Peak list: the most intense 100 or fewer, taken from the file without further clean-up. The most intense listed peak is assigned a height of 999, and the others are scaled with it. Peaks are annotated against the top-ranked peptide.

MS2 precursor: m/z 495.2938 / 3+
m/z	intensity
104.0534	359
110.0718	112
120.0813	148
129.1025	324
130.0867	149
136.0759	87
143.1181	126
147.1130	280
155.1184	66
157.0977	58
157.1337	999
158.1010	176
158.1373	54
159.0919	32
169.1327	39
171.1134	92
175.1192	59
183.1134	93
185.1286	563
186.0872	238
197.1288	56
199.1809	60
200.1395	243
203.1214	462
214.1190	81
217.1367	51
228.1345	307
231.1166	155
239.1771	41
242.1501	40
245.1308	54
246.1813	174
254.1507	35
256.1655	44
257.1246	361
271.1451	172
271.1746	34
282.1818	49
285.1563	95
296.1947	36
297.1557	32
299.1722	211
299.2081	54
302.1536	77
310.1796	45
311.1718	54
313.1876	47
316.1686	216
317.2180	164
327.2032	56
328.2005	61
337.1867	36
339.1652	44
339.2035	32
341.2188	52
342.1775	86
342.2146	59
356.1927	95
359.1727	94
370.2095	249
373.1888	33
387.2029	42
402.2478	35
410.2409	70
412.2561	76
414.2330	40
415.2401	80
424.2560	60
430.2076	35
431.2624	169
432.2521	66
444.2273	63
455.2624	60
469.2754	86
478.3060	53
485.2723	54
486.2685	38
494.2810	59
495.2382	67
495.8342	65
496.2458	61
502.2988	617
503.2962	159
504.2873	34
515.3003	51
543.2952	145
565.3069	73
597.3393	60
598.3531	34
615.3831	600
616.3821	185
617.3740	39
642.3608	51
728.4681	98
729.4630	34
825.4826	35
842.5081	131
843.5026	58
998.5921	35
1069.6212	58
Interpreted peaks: 147.1130 y1 +K | 246.1813 y2 +V | 317.2180 y3 +A | 431.2624 y4 +N | 502.2988 y5 +A | 615.3831 y6 +L | 728.4681 y7 +I | 842.5081 y8 +N | 998.5921 y10 +GV | 185.1286 b2 +AL | 316.1686 b3 +M | 415.2401 b4 +V | 486.2685 b5 +A | 543.2952 b6 +G | 642.3608 b7 +V | 129.1025 y1-H2O | 130.0867 y1-NH3 | 299.2081 y3-H2O | 414.2330 y4-NH3 | 485.2723 y5-NH3 | 598.3531 y6-NH3 | 825.4826 y8-NH3 | 157.1337 a2 | 515.3003 a6 | 143.1181 internal-VA-CO | 157.0977 internal-GV | 171.1134 internal-VA | 186.0872 internal-AN | 200.1395 internal-NI-CO | 203.1214 internal-MV-CO | 214.1190 internal-VN | 217.1367 internal-LM-CO | 228.1345 internal-NI | 231.1166 internal-MV | 245.1308 internal-LM | 257.1246 internal-ANA | 285.1563 internal-NAV | 299.1722 internal-LAN | 302.1536 internal-MVA | 327.2032 internal-VNI | 341.2188 internal-NIL | 342.1775 internal-AGVN | 356.1927 internal-ANAV | 359.1727 internal-MVAG | 370.2095 internal-LANA | 412.2561 internal-NILA | 104.0534 imm. M | 158.1373 a2 13C | 616.3821 y6 13C
Rank 1: ALMVAGVNILANAVK
Chance of being right: 0.99
Mods: none | Molecular formula: C66H118N18O18S | Calculated monoisotopic mass: 1482.8592 Da | Precursor mass error: +0.2 ppm | Share of listed intensity explained: 74% | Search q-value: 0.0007 | Order not fixed by the main ion series: A1-L2

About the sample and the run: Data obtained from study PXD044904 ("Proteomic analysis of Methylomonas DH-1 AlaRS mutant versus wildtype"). Organism: Methylomonas sp. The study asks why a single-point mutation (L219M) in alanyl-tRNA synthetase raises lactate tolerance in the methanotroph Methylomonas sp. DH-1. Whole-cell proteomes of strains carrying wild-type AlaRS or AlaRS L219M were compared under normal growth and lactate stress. Experimental condition: strain: DH-1; material: cells; medium: nitrate mineral salts medium with 20% methane. The peptides come from proteins digested with trypsin. Spectra from Q Exactive Plus, fragmentation method HCD.